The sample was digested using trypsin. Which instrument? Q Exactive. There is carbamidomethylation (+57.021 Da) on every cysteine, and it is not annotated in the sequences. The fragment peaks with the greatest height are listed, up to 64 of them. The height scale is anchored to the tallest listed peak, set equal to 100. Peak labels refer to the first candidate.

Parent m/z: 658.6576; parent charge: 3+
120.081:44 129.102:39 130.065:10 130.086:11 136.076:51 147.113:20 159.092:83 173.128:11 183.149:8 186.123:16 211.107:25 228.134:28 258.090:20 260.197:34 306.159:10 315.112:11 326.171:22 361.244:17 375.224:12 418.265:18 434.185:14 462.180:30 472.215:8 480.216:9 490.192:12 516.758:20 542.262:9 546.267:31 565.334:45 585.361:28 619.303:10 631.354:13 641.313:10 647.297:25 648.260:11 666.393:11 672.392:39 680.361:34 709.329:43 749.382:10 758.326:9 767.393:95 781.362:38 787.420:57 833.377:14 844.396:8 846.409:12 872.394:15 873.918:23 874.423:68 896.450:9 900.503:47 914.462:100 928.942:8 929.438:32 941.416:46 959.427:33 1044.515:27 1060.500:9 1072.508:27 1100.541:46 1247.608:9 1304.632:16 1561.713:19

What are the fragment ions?
147.113 = y1+ +K, 260.197 = y2+ +I, 361.244 = y3+ +T, 418.265 = y4+ +G, 565.334 = y5+ +F, 680.361 = y6+ +D, 767.393 = y7+ +S, 914.462 = y8+ +F, 1100.541 = y9+ +W, 1247.608 = y10+ +F, 1304.632 = y11+ +G, 1561.713 = y13+ +PC, 781.362 = y13++, 873.918 = y15++ +GK, 228.134 = b2+ +VQ, 874.423 = b8+, 1060.500 = b9+ +W, 129.102 = y1-H2O+, 130.086 = y1-NH3+, 749.382 = y7-H2O+, 896.450 = y8-H2O+, 542.262 = y9-NH3++, 928.942 = y16-H2O++, 929.438 = y16-NH3++, 211.107 = b2-NH3+, 186.123 = int GK, 258.090 = int PC, 315.112 = int PCG, 462.180 = int PCGF, 648.260 = int PCGFW, 120.081 = immonium F, 159.092 = immonium W

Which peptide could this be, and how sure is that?
- VQGKPCGFWFSDFGTIK [secure]

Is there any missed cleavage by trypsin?
Zero.